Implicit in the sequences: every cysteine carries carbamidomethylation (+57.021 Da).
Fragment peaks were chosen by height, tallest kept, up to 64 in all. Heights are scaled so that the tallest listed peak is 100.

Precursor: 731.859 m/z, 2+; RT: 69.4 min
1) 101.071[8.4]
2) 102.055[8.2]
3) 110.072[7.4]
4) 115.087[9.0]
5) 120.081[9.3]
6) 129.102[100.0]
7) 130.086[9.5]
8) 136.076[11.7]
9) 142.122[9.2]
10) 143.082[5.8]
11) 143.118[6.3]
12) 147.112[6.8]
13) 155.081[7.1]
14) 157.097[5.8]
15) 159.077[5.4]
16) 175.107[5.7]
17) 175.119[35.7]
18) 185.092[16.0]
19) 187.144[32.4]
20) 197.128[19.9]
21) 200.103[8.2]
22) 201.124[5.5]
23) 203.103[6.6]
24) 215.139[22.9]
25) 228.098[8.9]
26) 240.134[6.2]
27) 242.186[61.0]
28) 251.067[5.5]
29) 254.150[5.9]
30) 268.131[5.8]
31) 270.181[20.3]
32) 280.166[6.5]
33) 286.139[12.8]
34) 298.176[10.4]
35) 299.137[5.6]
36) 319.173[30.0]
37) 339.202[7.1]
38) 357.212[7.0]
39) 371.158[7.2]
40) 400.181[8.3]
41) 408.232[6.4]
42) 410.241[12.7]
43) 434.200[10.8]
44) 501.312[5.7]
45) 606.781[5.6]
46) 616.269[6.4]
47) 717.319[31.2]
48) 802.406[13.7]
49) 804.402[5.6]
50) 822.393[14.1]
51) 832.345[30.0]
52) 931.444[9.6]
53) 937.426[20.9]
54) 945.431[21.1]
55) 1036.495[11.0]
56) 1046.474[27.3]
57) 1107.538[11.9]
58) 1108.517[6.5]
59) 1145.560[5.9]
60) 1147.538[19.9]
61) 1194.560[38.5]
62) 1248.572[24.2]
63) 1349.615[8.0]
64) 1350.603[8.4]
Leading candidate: ITTTTLDTYYDR (99%)
Modified residues: none; Theoretical neutral mass: 1461.6987 Da; Intensity explained: 32%; Cleavages seen: 9 of 11
Interpreted peaks:
- imm(Y), 136.076
- y1, 175.119
- a2, 187.144
- b2-H2O, 197.128
- b2, 215.139
- b3-H2O, 298.176
- y4, 616.269
- y5, 717.319
- y6, 832.345
- y7, 945.431
- y8, 1046.474
- y9, 1147.538
- y10, 1248.572
- y11, 1349.615

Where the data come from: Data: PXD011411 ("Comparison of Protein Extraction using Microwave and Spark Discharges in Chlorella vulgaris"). Material from Chlorella vulgaris was analysed. Recorded for this sample: material: whole cells; treatment: spark discharge; extract: pellet; time: directly processed. Enzymatic digestion was performed using trypsin. Mass spectrometer: Q Exactive. Fragmentation method: HCD.